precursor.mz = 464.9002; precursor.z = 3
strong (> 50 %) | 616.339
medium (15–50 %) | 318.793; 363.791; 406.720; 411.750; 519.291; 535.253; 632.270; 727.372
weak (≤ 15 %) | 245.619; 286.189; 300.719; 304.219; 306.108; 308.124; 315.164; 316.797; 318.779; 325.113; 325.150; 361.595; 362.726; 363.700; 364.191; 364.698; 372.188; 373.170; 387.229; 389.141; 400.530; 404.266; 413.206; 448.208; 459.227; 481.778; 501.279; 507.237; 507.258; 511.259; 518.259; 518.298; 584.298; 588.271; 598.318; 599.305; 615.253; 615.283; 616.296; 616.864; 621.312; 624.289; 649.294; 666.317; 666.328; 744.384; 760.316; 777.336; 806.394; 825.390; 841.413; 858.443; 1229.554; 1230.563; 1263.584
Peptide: KADGYNQPDTKR - 99%
Mods: none | Formula: C58H93N19O21 | Calculated mass: 1391.6793 Da | Matched intensity: 50% | Backbone bonds with an ion: 7 of 11 | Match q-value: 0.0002 | Source protein: Heterogeneous nuclear ribonucleoprotein Q (Syncrip, Q7TMK9) | Residues: 566-577 | Taxon: Mus musculus | Stretches of unproven order: K1-D3, T10-R12
Peak labels: 616.34 y5 | 519.29 y4 | 727.37 y6-NH3 | 535.25 b5 | 632.27 b6-NH3 | 649.29 b6 | 372.19 b4 | 841.41 y7-NH3 | 404.27 y3 | 507.26 a5 | 624.29 y11-NH3++ | 363.70 y6-H2O++ | 459.23 prec-NH3+++ | 387.23 y3-NH3 | 501.28 y4-H2O | 325.15 b6++ | 511.26 y8++ | 588.27 y10-H2O++ | 364.19 y6-NH3++ | 315.16 b3 | 760.32 b7-NH3 | 858.44 y7 | 286.19 y2-NH3 | 599.31 y5-NH3

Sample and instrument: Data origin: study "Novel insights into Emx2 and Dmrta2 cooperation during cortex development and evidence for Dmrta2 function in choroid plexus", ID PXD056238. Species of origin: Mus musculus. The digest was prepared with trypsin. MS/MS acquired on timsTOF Pro.